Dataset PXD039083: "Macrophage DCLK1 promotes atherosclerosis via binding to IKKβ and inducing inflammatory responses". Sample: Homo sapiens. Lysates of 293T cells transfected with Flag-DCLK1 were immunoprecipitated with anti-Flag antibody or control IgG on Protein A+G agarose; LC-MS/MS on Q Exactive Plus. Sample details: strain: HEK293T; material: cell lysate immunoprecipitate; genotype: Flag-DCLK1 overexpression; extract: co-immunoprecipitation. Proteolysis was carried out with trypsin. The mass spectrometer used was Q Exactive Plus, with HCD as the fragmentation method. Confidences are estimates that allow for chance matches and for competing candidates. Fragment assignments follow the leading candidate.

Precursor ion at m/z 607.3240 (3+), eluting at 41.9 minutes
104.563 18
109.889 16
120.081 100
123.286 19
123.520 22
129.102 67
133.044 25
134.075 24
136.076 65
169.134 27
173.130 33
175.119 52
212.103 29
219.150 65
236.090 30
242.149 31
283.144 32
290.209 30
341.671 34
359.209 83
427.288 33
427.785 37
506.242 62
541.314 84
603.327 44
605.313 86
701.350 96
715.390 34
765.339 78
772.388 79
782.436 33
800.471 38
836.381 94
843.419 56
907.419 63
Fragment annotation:
175.12,y1 +R
359.21,y3 +PS
506.24,y4 +M[Oxidation]
605.31,y5 +V
765.34,y6 +C[Carbamidomethyl]
836.38,y7 +A
907.42,y8 +A
800.47,b7
541.31,y5-64
843.42,y8-64
120.08,imm(F)
133.04,imm(C(cam))
Best candidate: IKNPFLSLAAC[Carbamidomethyl]VM[Oxidation]PSR (confident)
Elemental formula: C80H134N22O22S2; Calculated mass: 1818.9484 Da; Precursor mass error: +0.9 ppm; Cleavages seen: 8 of 15; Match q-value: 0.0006; Measured neutral mass: 1818.950 Da; Order not shown by the fragments: I1-S7, P14-S15